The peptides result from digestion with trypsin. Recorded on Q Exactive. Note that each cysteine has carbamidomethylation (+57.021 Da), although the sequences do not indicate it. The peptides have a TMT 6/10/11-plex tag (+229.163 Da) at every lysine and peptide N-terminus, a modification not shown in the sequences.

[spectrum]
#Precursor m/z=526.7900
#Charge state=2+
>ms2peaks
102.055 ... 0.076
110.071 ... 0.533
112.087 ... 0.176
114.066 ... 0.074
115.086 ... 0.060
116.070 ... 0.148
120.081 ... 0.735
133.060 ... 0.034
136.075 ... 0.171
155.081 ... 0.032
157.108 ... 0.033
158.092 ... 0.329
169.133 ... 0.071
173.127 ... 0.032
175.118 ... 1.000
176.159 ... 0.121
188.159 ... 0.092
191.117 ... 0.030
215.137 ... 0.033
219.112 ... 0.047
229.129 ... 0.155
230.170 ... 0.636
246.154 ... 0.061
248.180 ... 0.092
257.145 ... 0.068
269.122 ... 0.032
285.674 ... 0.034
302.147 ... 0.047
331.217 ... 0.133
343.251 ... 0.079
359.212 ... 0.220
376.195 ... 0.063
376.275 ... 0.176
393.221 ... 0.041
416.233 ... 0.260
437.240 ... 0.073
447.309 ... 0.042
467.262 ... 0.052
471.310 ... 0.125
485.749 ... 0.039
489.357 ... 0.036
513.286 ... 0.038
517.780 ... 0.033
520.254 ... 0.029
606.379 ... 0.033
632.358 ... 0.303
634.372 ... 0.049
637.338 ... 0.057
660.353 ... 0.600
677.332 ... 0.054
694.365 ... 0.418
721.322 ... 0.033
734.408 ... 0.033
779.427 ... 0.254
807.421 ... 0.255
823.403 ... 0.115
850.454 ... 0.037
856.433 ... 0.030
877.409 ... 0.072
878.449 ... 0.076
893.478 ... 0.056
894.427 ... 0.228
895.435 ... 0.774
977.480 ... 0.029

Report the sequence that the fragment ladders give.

Given a precursor m/z of 526.7900 and a charge of 2+, the neutral mass equals 1051.565 Da.

y ladder from the C-terminus, baseline water + proton = 19.018:
y1 175.118: +156.100 = R
y2 246.154: +71.036 = A
y3 393.221: +147.067 = F
y5 637.338: +244.117 = a gap consistent with F + P, or L/I + M
y6 694.365: +57.027 = G
Step from the final y ion to the whole peptide (MH+): 358.21 = E with the terminal +229.16

With a proton (1.007) as the starting point, the b ladder from the N-terminus reads:
b1 359.212: +358.205 = E with the terminal +229.16
b2 416.233: +57.021 = G
b3 513.286: +97.053 = P
b4 660.353: +147.067 = F
b5 807.421: +147.068 = F
Going from the last b ion to the whole peptide (MH+ minus water): 227.14 = a gap consistent with A + R, or L/I + N, or Q + V

The peptide in the match is EGPFFAR, at 1051.565 Da by calculation.

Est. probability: 99%
Ions assigned: immonium E at 102.055; immonium R-NH3 at 112.087; immonium F at 120.081; int. GP at 155.081; y1-H2O+ at 157.108; y1-NH3+ at 158.092; y1+ at 175.118; int. FA-CO at 191.117; int. FA at 219.112; y2-NH3+ at 229.129; intact tag at 230.170; y2+ at 246.154; int. GPF at 302.147; a1+ at 331.217; b1+ at 359.212; y3-NH3+ at 376.195; y3+ at 393.221; b2+ at 416.233; b3+ at 513.286; prec-H2O++ at 517.780; a4+ at 632.358; y5+ at 637.338; b4+ at 660.353; y6-NH3+ at 677.332; y6+ at 694.365; a5+ at 779.427; b5+ at 807.421